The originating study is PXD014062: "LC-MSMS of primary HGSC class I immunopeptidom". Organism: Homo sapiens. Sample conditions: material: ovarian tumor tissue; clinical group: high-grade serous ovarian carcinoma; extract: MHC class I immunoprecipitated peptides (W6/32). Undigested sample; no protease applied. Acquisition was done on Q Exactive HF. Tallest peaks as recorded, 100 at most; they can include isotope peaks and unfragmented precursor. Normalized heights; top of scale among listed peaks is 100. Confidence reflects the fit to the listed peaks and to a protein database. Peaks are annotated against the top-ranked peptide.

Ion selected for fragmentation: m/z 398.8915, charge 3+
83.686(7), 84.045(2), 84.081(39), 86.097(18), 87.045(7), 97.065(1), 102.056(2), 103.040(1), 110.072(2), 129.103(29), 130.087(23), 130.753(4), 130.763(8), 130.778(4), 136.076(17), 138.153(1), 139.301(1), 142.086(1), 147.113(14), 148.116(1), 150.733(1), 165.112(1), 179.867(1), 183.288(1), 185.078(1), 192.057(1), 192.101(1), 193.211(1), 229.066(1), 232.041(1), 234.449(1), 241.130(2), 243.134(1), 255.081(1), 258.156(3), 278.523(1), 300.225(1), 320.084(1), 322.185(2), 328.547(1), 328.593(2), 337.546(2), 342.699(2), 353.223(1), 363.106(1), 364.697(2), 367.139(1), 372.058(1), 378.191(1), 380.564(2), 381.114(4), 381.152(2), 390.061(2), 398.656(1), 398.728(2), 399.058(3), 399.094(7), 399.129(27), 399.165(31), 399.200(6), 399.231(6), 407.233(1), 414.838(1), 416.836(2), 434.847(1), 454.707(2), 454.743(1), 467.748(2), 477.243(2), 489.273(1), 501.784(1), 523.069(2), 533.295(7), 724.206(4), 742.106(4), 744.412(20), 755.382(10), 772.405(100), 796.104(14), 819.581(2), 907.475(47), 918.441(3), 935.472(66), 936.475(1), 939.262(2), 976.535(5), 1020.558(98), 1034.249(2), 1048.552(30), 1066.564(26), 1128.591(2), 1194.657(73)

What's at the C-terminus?
Residue: lysine (K).

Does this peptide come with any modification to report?
Negative.

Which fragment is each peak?
84.045 Imm-E-H2O
84.081 Imm-K-NH3
86.097 Imm-L/I
102.056 Imm-E
129.103 y1-H2O
130.087 y1-NH3
136.076 Imm-Y
147.113 y1
148.116 y1 iso1
241.130 b2-NH3
258.156 b2
322.185 b5^2
378.191 b6-NH3^2
744.412 a6
755.382 b6-NH3
772.405 b6
907.475 a7
918.441 b7-NH3
935.472 b7
936.475 b7 iso1
1020.558 a8
1048.552 b8
1194.657 prec

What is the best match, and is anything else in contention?
TRTRQEYLK
P(correct): 0.99
Other candidates: none close

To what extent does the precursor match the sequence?
The calculated value is m/z 398.8912, and the resulting error is +0.8 ppm.

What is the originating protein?
Signal-induced proliferation-associated 1-like protein 1 (SIPA1L1, O43166), residues 806 to 814 (not unique: other genes encoding it, 2).

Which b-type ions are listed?
b2, b5, b6, b7 and b8.

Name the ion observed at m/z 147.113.
The annotation at m/z 147.113 is y1, which stands for the last residue (K), charge 1+.